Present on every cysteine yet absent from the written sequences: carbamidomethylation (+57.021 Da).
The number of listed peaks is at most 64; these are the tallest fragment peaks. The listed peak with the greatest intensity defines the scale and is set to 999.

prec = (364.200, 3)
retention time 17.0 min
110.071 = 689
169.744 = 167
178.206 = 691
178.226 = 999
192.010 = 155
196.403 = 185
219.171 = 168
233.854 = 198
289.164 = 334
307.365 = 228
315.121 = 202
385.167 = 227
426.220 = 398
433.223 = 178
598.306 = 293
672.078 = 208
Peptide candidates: {"HLK(gg)ATHGGR": "high, 90%"}
Calculated monoisotopic mass: 1089.5792 Da
Matched intensity: 32%
From protein: Adenine phosphoribosyltransferase (APRT, P07741)
Protein positions: 49-57
Peak assignments: 110.07 imm. H, 289.16 y(3), 426.22 y(4), 598.31 y(6)

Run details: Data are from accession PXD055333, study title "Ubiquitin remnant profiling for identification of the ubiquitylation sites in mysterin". This sample is of Homo sapiens origin. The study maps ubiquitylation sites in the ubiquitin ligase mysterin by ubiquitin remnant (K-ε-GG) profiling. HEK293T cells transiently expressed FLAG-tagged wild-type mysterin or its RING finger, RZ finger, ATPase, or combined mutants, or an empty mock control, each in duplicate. Experimental condition: strain: HEK293T; material: cells; extract: K-ε-GG ubiquitin remnant peptide enrichment. Digestion was done with trypsin. The instrument in this experiment was Orbitrap Fusion Lumos; ions were fragmented by HCD.